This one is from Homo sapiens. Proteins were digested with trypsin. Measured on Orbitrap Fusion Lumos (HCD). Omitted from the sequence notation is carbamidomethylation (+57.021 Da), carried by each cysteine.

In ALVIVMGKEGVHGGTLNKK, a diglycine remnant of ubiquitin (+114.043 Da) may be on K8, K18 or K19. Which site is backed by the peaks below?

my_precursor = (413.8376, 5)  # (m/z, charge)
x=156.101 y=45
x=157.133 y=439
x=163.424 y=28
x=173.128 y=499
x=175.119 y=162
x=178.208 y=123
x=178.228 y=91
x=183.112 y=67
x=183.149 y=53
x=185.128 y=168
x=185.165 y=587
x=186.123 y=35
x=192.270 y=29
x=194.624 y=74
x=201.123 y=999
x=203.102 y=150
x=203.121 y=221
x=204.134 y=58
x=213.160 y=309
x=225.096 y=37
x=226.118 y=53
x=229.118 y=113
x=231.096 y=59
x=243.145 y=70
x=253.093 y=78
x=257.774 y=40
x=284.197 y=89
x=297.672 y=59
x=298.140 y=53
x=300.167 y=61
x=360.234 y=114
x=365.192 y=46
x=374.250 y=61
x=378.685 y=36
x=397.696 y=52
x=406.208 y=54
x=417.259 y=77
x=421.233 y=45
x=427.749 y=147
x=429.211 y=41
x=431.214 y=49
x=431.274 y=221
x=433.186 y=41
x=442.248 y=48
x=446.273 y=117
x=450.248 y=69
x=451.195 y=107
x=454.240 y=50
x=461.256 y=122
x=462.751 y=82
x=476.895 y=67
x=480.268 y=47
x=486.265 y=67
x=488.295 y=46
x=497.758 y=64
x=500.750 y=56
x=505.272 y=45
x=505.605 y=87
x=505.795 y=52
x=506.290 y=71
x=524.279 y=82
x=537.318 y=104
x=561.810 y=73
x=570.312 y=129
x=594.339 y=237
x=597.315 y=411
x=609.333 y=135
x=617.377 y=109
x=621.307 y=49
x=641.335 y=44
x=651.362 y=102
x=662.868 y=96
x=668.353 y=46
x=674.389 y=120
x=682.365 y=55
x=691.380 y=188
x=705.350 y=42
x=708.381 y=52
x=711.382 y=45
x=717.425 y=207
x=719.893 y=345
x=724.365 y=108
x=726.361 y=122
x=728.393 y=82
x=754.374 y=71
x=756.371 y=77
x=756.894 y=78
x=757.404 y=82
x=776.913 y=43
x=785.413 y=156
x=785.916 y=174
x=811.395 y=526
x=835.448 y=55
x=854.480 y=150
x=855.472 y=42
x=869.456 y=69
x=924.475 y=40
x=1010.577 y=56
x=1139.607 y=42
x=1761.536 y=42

Site: K8. Peptide: ALVIVMGK[GG]EGVHGGTLNKK. What is seen for y8^2 at 427.749, y11^2 at 570.312 and y8 at 854.480 fits K8 and does not fit K18. Checked against y8^2 at 427.749, y11^2 at 570.312 and y8 at 854.480: K8 fits, no fit for K19.

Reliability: 99%
Matched peaks:
717.425 → y7
854.480 → y8
427.749 → y8^2
1010.577 → y10
505.795 → y10^2
1139.607 → y11
570.312 → y11^2
691.380 → y12^2
461.256 → y12^3
719.893 → y13^2
480.268 → y13^3
785.413 → y14^2
185.128 → b2
284.197 → b3
450.248 → b12^3
682.365 → y12-18^2
711.382 → y13-17^2
157.133 → a2
429.211 → internal GK[GG]E
785.916 → y14^2 iso1